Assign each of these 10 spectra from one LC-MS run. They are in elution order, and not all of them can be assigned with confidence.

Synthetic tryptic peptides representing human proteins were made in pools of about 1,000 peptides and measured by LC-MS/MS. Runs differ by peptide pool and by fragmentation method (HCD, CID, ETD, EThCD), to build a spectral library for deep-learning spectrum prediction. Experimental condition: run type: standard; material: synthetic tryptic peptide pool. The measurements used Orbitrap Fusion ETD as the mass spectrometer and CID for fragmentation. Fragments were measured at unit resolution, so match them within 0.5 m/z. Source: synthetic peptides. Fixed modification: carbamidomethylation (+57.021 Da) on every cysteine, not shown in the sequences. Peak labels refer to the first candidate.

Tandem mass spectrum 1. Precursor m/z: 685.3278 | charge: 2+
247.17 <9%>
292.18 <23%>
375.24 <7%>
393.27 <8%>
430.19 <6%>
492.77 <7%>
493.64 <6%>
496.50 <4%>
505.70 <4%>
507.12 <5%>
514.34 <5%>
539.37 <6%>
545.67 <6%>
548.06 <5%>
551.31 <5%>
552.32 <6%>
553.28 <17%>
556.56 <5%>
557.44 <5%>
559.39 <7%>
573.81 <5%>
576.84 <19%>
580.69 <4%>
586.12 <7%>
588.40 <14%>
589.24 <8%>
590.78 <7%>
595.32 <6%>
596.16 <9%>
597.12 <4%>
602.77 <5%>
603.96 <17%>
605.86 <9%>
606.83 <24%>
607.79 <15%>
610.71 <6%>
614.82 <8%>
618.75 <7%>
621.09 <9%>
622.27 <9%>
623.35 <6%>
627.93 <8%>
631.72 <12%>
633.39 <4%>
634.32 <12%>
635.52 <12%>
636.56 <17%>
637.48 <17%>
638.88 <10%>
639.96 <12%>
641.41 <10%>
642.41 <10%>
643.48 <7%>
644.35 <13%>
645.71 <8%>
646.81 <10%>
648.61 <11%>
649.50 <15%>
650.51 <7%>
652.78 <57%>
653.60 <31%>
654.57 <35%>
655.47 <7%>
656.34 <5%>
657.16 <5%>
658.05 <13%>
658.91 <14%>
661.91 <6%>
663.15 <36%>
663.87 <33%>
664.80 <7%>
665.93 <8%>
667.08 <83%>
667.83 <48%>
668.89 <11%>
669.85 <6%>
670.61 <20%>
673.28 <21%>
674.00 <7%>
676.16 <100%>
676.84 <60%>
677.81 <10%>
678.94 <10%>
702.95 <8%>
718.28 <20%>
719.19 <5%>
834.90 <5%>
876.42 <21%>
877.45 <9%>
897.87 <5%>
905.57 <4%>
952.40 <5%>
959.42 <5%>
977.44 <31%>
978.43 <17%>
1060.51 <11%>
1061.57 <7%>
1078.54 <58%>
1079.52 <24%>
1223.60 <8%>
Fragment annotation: 718.28 = y6 | 876.42 = y8 +GT | 977.44 = y9 +T | 1078.54 = y10 +T | 603.96 = y11^2+ +K | 292.18 = b2 +YK | 393.27 = b3 +T | 551.31 = b5 +TG | 1223.60 = b11 | 959.42 = y9-18 | 1060.51 = y10-18 | 375.24 = b3-18 | 634.32 = b6-18 | 676.16 = precursor-18^2+ | 719.19 = y6 iso1 | 877.45 = y8 iso1 | 978.43 = y9 iso1 | 1079.52 = y10 iso1
Candidate: YKTTGTPEESEK
Est. probability: 0.99
Monoisotopic mass: 1368.6409 Da | Precursor neutral mass: 1368.641 Da | Order not fixed by the main ion series: P7-E11

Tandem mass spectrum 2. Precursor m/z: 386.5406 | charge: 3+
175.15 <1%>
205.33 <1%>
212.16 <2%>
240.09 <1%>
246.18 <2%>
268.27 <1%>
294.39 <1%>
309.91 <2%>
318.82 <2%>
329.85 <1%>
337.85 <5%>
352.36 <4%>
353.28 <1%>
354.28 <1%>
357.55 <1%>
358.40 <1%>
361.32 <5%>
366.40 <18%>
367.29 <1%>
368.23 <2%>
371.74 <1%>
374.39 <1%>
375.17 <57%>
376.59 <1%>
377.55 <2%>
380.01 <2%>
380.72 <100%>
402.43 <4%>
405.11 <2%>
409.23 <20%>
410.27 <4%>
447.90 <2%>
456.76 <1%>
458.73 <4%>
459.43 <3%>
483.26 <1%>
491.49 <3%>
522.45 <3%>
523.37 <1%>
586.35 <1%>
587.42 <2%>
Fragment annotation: no assignments
Candidate: no peptide assigned
Precursor neutral mass: 1156.600 Da

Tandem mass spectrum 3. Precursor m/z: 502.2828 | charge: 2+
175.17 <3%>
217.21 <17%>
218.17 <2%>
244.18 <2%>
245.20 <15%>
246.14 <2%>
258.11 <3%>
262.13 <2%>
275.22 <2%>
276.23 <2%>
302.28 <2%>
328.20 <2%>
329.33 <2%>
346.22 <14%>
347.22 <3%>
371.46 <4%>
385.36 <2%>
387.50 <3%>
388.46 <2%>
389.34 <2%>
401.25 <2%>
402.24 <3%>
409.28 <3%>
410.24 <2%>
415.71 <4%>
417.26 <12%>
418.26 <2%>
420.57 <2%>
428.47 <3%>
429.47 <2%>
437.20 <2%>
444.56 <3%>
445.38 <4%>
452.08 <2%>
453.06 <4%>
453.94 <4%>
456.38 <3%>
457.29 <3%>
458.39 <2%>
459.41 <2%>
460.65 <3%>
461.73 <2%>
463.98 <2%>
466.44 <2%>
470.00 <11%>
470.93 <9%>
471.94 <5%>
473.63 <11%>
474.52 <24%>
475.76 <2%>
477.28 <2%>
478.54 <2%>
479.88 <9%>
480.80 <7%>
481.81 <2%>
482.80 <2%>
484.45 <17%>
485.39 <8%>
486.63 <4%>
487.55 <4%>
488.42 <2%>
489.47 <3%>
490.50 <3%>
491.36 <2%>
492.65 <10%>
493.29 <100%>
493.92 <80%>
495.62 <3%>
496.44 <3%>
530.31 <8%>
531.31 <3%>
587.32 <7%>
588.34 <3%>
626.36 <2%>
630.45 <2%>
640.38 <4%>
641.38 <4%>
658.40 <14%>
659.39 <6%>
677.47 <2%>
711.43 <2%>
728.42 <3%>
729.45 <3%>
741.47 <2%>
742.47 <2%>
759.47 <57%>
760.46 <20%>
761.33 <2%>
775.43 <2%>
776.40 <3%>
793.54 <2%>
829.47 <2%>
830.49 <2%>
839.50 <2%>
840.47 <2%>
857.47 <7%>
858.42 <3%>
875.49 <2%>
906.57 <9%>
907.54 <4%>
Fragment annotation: 417.26 = y4 | 530.31 = y5 +L | 759.47 = y7 +TQ | 906.57 = y8 +F | 245.20 = b2 +PF | 587.32 = b5 +TQL | 729.45 = b7 +AA | 857.47 = b8 +Q | 742.47 = y7-17 | 457.29 = b4-17 | 840.47 = b8-17 | 217.21 = a2 | 346.22 = b3 or y3 | 658.40 = y6 or b6 | 493.29 = precursor-18^2+ | 418.26 = y4 iso1 | 531.31 = y5 iso1 | 588.34 = b5 iso1 | 760.46 = y7 iso1 | 858.42 = b8 iso1 | 907.54 = y8 iso1
Candidate: PFTQLAAQK
Est. probability: 0.99
Monoisotopic mass: 1002.5498 Da | Precursor neutral mass: 1002.551 Da | Order not fixed by the main ion series: T3-Q4

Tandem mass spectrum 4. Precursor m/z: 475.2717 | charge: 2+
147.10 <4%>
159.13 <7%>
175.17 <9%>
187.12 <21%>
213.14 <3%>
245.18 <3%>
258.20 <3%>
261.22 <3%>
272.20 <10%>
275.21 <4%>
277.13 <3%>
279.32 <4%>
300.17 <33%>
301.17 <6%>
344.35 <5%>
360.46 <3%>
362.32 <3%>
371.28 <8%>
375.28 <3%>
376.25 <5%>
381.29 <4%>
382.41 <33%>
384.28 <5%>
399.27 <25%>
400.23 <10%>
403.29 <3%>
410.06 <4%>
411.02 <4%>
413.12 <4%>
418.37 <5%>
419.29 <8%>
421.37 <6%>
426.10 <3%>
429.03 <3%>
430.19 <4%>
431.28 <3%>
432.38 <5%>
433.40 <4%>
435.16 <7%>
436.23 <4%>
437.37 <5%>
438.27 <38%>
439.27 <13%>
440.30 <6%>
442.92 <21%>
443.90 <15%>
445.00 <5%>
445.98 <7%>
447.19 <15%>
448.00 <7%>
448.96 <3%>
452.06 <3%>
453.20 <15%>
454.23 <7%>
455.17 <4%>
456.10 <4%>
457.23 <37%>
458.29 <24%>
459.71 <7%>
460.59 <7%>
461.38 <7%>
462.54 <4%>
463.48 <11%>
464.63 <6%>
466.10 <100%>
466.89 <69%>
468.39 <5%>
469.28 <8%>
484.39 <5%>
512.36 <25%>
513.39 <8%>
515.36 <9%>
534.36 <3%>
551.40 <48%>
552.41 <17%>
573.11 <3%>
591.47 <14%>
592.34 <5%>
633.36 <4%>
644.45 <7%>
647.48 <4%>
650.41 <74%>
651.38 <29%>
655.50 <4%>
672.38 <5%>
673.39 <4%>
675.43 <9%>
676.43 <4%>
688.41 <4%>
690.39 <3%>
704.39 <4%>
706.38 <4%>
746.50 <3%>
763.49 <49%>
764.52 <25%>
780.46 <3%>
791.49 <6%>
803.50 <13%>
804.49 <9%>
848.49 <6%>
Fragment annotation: 147.10 = y1 +K | 275.21 = y2 +Q | 438.27 = y3 +Y | 551.40 = y4 +L | 650.41 = y5 +V | 763.49 = y6 +I | 382.41 = y6^2+ | 187.12 = b2 +GE | 300.17 = b3 +I | 399.27 = b4 +V | 512.36 = b5 +L | 675.43 = b6 +Y | 803.50 = b7 +Q | 258.20 = y2-17 | 534.36 = y4-17 | 633.36 = y5-17 | 746.50 = y6-17 | 381.29 = b4-18 | 159.13 = a2 | 272.20 = a3 | 371.28 = a4 | 466.10 = precursor-18^2+ | 400.23 = b4 iso1 | 439.27 = y3 iso1 | 513.39 = b5 iso1 | 552.41 = y4 iso1 | 651.38 = y5 iso1 | 676.43 = b6 iso1 | 764.52 = y6 iso1
Candidate: GEIVLYQK
Est. probability: 0.99
Monoisotopic mass: 948.5280 Da | Precursor neutral mass: 948.529 Da | Order not fixed by the main ion series: G1-E2

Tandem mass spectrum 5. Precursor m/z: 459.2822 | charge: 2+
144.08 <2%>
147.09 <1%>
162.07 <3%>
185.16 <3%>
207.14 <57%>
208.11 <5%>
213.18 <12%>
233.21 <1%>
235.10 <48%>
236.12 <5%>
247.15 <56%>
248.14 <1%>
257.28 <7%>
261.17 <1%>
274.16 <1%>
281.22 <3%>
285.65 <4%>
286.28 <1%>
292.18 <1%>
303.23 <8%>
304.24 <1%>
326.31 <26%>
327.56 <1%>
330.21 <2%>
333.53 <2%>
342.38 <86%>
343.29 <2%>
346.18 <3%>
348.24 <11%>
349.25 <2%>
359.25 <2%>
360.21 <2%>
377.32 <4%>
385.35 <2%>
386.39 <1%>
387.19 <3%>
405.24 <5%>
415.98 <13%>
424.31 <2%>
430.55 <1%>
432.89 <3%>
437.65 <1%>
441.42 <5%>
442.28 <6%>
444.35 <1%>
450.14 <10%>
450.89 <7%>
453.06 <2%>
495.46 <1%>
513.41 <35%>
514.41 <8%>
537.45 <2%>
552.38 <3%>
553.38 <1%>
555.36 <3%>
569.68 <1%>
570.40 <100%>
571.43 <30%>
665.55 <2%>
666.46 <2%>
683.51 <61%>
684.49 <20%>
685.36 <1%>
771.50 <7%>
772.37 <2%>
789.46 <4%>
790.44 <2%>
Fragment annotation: 303.23 = y2 +RK | 513.41 = y4 +PL | 257.28 = y4^2+ | 570.40 = y5 +G | 683.51 = y6 +L | 342.38 = y6^2+ | 235.10 = b2 +FS | 348.24 = b3 +L | 405.24 = b4 +G | 771.50 = b7 +PLR | 552.38 = y5-18 | 666.46 = y6-17 | 330.21 = b3-18 | 387.19 = b4-18 | 207.14 = a2 | 450.14 = precursor-18^2+ | 514.41 = y4 iso1 | 571.43 = y5 iso1 | 684.49 = y6 iso1 | 772.37 = b7 iso1
Candidate: FSLGPLRK
Est. probability: 0.99
Monoisotopic mass: 916.5494 Da | Precursor neutral mass: 916.550 Da | Order not fixed by the main ion series: F1-S2, P5-L6

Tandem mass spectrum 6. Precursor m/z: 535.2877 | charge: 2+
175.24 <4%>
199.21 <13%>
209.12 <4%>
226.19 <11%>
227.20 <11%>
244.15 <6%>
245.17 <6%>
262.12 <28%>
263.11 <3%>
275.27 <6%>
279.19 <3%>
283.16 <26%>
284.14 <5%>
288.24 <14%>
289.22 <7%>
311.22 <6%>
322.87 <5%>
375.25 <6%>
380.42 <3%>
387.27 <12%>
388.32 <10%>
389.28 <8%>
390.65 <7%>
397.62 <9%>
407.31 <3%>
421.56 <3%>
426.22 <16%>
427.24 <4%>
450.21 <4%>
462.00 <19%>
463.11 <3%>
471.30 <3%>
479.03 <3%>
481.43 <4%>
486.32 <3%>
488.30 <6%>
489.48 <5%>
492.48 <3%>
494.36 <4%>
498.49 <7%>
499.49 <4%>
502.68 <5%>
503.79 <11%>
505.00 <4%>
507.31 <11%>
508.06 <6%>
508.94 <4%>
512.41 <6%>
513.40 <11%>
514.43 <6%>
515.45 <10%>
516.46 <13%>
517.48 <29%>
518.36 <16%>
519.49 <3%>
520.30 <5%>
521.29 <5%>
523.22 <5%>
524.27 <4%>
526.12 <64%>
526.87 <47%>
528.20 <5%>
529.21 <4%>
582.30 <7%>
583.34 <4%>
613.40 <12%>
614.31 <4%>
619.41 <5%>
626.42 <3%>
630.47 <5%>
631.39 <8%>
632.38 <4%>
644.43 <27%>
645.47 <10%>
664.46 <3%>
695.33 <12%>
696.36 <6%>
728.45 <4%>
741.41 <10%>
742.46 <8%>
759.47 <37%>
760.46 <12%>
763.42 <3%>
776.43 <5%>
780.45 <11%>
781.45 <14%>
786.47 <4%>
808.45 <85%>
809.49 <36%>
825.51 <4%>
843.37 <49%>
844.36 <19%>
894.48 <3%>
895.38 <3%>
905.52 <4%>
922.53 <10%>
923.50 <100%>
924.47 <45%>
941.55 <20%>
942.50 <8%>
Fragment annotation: 262.12 = y2 +DK | 375.25 = y3 +I | 488.30 = y4 +L | 644.43 = y5 +R | 759.47 = y6 +D | 922.53 = y7 +Y | 462.00 = y7^2+ | 311.22 = b2 +FY | 426.22 = b3 +D | 582.30 = b4 +R | 695.33 = b5 +L | 808.45 = b6 +I | 923.50 = b7 +D | 244.15 = y2-18 | 471.30 = y4-17 | 626.42 = y5-18 | 741.41 = y6-18 | 283.16 = a2 | 780.45 = a6 | 526.12 = precursor-18^2+ | 427.24 = b3 iso1 | 645.47 = y5 iso1 | 696.36 = b5 iso1 | 760.46 = y6 iso1 | 809.49 = b6 iso1 | 924.47 = b7 iso1
Candidate: FYDRLIDK
Est. probability: 0.99
Monoisotopic mass: 1068.5604 Da | Precursor neutral mass: 1068.561 Da | Order not fixed by the main ion series: none

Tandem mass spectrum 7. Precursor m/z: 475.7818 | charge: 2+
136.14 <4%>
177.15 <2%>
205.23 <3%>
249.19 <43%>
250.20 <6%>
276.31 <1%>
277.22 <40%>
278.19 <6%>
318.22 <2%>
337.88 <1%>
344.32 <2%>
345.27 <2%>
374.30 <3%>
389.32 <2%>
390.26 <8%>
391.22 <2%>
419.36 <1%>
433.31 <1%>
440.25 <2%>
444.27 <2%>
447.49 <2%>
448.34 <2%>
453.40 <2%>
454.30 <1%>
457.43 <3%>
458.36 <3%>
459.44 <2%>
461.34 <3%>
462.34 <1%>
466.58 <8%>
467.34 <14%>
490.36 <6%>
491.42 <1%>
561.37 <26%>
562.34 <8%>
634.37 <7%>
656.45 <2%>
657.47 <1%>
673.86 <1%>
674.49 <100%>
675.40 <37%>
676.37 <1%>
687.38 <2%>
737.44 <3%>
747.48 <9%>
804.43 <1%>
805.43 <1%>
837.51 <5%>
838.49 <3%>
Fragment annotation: 389.32 = y3 +IEK | 490.36 = y4 +T | 561.37 = y5 +A | 674.49 = y6 +I | 837.51 = y7 +Y | 277.22 = b2 +LY | 390.26 = b3 +I | 461.34 = b4 +A | 562.34 = b5 +T | 249.19 = a2 | 136.14 = Y immonium | 391.22 = b3 iso1 | 462.34 = b4 iso1 | 491.42 = y4 iso1 | 838.49 = y7 iso1
Candidate: LYIATIEK
Est. probability: 0.99
Monoisotopic mass: 949.5484 Da | Precursor neutral mass: 949.549 Da | Order not fixed by the main ion series: I6-K8

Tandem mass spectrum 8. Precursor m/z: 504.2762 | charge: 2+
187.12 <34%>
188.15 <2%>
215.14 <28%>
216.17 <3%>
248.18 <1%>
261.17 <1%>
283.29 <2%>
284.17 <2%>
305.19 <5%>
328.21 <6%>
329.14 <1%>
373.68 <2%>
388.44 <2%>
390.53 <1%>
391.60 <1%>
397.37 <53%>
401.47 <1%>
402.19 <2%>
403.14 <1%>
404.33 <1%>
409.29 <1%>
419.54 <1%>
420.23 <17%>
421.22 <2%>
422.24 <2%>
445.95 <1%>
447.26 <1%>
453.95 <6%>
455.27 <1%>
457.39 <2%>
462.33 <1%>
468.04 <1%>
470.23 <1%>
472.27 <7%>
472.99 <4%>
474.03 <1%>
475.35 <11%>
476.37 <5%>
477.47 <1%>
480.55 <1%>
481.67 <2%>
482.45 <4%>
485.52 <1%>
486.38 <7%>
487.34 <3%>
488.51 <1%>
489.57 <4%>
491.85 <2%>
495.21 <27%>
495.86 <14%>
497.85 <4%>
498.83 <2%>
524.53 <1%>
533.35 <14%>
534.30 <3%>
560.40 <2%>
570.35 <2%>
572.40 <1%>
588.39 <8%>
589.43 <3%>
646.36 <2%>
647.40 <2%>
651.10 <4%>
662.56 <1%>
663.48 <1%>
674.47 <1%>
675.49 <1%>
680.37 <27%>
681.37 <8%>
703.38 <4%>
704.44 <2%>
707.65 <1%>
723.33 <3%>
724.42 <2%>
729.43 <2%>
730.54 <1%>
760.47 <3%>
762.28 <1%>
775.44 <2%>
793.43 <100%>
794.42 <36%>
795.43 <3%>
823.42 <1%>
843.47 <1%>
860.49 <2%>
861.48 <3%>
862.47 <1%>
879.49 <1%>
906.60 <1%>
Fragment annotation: 305.19 = y3 +GTK | 420.23 = y4 +N(deam) | 533.35 = y5 +L | 680.37 = y6 +M(ox) | 793.43 = y7 +L | 397.37 = y7^2+ | 453.95 = y8^2+ +L | 215.14 = b2 +TL | 328.21 = b3 +L | 475.35 = b4 +M(ox) | 588.39 = b5 +L | 703.38 = b6 +N(deam) | 760.47 = b7 +G | 861.48 = b8 +T | 570.35 = b5-18 | 187.12 = a2 | 560.40 = a5 | 495.21 = precursor-18^2+ | 421.22 = y4 iso1 | 476.37 = b4 iso1 | 534.30 = y5 iso1 | 589.43 = b5 iso1 | 681.37 = y6 iso1 | 704.44 = b6 iso1 | 794.42 = y7 iso1 | 862.47 = b8 iso1
Candidate: TLLM(ox)LN(deam)GTK
Est. probability: 0.99
Monoisotopic mass: 1006.5369 Da | Precursor neutral mass: 1006.538 Da | Order not fixed by the main ion series: none

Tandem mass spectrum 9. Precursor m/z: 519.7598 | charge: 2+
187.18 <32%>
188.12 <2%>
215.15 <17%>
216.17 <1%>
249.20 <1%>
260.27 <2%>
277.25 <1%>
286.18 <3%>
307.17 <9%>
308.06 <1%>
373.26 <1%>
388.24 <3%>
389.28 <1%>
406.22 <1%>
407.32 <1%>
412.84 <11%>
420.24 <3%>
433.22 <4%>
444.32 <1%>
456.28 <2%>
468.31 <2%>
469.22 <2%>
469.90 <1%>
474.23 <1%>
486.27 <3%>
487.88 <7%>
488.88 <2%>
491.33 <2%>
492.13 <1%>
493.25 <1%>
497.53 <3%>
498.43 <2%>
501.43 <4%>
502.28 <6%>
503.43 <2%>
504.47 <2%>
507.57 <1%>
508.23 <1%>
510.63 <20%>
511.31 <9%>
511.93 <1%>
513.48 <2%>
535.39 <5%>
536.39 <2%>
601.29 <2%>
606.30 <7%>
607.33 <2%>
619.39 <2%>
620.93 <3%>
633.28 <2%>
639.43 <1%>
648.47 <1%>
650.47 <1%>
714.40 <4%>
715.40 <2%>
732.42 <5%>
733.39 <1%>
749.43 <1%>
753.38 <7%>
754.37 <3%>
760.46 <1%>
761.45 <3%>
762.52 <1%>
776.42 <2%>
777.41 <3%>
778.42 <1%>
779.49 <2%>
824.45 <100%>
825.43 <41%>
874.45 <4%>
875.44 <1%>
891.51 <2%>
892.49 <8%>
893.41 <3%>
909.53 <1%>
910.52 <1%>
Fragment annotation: 307.17 = y2 +CK | 420.24 = y3 +L | 606.30 = y4 +W | 753.38 = y5 +M(ox) | 824.45 = y6 +A | 412.84 = y6^2+ | 469.22 = y7^2+ +I | 215.15 = b2 +TI | 286.18 = b3 +A | 433.22 = b4 +M(ox) | 732.42 = b6 +WL | 892.49 = b7 +C | 714.40 = b6-18 | 874.45 = b7-18 | 187.18 = a2 | 510.63 = precursor-18^2+ | 607.33 = y4 iso1 | 715.40 = b6-18 iso1 | 733.39 = b6 iso1 | 754.37 = y5 iso1 | 825.43 = y6 iso1 | 875.44 = b7-18 iso1 | 893.41 = b7 iso1
Candidate: TIAM(ox)WLCK
Est. probability: 0.99
Monoisotopic mass: 1037.5038 Da | Precursor neutral mass: 1037.505 Da | Order not fixed by the main ion series: none

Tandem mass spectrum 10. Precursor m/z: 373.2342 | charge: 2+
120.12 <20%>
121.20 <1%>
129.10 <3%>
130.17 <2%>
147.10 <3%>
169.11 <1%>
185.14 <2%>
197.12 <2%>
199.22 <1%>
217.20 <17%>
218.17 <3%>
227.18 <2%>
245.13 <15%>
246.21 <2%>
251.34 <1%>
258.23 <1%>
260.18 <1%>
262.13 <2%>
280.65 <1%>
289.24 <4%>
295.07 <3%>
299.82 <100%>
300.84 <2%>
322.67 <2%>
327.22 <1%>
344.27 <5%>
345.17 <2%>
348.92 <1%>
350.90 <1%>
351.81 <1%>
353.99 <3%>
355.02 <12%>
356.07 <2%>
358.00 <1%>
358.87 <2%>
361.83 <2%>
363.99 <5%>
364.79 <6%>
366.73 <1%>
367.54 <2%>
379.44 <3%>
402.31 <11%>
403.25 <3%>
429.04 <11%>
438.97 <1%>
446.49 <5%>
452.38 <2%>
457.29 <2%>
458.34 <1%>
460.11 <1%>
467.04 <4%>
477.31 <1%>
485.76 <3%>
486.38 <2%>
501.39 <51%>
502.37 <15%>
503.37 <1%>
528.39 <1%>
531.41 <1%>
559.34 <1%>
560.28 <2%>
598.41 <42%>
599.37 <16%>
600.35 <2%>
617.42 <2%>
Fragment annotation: 147.10 = y1 +K | 218.17 = y2 +A | 289.24 = y3 +A | 402.31 = y4 +L | 501.39 = y5 +V | 598.41 = y6 +P | 299.82 = y6^2+ | 245.13 = b2 +FP | 344.27 = b3 +V | 129.10 = y1-18 | 217.20 = a2 | 403.25 = y4 iso1 | 502.37 = y5 iso1
Candidate: FPVLAAK
Est. probability: 0.99
Monoisotopic mass: 744.4534 Da | Precursor neutral mass: 744.454 Da | Order not fixed by the main ion series: none